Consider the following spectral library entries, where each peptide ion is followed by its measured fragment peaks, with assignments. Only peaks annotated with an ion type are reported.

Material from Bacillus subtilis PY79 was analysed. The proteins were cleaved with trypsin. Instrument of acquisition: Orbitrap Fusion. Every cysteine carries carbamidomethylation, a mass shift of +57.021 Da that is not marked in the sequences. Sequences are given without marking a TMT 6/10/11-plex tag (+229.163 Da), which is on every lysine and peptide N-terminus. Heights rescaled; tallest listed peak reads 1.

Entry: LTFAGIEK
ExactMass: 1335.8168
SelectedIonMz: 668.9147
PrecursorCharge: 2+
mz: [230.171, 376.277, 994.578, 719.431, 343.255, 675.425, 315.260, 746.463, 444.303, 591.371, 505.320, 662.409, 893.530, 961.556, 832.514, 120.081, 563.377, 804.519, 634.414, 618.404, 573.361, 416.308, 426.292, 933.560]
intensity: [1.000, 0.398, 0.311, 0.293, 0.287, 0.264, 0.257, 0.233, 0.228, 0.205, 0.197, 0.194, 0.182, 0.131, 0.127, 0.121, 0.094, 0.087, 0.058, 0.055, 0.051, 0.047, 0.034, 0.027]
ion: ["whole tag", "y1", "y7", "b5", "b1", "y4", "a1", "y5", "b2", "b3", "y2", "b4", "y6", "b7", "b6", "imm. F", "a3", "a6", "a4", "y3", "b3-H2O", "a2", "b2-H2O", "a7"]
Match probability: 99%

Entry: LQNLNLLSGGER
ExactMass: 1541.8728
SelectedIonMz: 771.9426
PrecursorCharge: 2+
mz: [230.171, 812.485, 1200.634, 585.357, 343.255, 925.569, 315.260, 1072.576, 175.119, 471.314, 698.442, 845.450, 1183.609, 958.534, 1038.652, 505.238, 731.407, 670.447, 228.135, 618.322, 418.206, 1055.550, 158.093, 488.212, 897.574, 763.432, 828.423, 401.179, 1182.626, 557.362, 784.490, 443.319, 344.158, 795.456, 341.219, 200.140, 1125.684, 356.194, 112.087, 342.178, 187.072, 331.126]
intensity: [1.000, 0.622, 0.405, 0.374, 0.341, 0.341, 0.304, 0.283, 0.282, 0.249, 0.212, 0.175, 0.150, 0.147, 0.135, 0.122, 0.110, 0.102, 0.102, 0.093, 0.083, 0.082, 0.079, 0.079, 0.078, 0.075, 0.074, 0.066, 0.065, 0.063, 0.062, 0.060, 0.051, 0.051, 0.048, 0.044, 0.043, 0.043, 0.040, 0.038, 0.037, 0.035]
ion: ["whole tag", "b5", "y11", "b3", "b1", "b6", "a1", "y10", "y1", "b2", "b4", "y8", "y11-NH3", "y9", "b7", "y5", "y7", "a4", "internal NL", "y6", "y4", "y10-NH3", "y1-NH3", "y5-NH3", "a6", "parent-NH3++", "y8-NH3", "y4-NH3", "y11-H2O", "a3", "a5", "a2", "y3-NH3", "b5-NH3", "internal LNL", "internal NL-CO", "b8", "internal QNL", "imm. R-NH3", "internal NLN", "internal GE", "internal SGGE"]
Match probability: 99%